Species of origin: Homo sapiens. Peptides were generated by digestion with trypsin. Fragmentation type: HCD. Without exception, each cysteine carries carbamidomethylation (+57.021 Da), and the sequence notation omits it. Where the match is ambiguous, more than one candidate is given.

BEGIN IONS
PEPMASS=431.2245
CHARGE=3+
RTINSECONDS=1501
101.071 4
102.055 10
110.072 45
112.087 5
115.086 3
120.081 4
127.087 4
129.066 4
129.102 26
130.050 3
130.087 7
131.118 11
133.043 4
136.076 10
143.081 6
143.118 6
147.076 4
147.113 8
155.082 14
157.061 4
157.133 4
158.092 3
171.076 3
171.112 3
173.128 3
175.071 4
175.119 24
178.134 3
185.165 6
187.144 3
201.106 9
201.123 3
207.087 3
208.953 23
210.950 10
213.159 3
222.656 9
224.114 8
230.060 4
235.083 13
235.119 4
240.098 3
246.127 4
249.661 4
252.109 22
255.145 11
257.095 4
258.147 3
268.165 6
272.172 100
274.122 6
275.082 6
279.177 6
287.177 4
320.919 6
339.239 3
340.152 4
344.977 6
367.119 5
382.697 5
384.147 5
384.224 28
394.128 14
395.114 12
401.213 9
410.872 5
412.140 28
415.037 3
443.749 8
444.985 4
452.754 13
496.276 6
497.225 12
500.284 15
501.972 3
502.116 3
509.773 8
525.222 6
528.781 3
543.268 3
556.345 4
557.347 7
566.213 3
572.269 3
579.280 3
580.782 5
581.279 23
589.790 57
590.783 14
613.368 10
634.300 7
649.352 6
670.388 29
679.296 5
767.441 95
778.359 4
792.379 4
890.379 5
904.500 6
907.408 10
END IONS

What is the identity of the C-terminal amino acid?
Arginine (R).

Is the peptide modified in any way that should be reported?
No modification to report.

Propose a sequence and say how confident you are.
ICNHPGLVEPR (0.99)

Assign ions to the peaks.
102.06 imm E, 110.07 imm H, 112.09 imm R-NH3, 127.09 int PG-CO, 133.04 imm C(cam), 143.12 int GL-CO, 155.08 int PG, 158.09 y_1-NH3, 171.11 int GL, 175.12 y_1, 185.17 int LV-CO, 213.16 int LV, 224.11 int NH-CO, 235.12 int HP, 246.13 a_2, 252.11 int NH, 255.15 y_2-NH3, 268.17 int PGL, 272.17 y_2, 274.12 b_2, 275.08 int CN, 340.15 b_6++, 384.22 y_7++, 401.21 y_3, 412.14 int CNH, 443.75 y_8-H2O++, 452.75 y_8++, 496.28 int PGLVE, 500.28 y_4, 509.77 y_9++, 525.22 b_4, 580.78 y_10-H2O++, 581.28 y_10-NH3++, 589.79 y_10++, 613.37 y_5, 670.39 y_6, 679.30 b_6, 767.44 y_7, 792.38 b_7, 904.50 y_8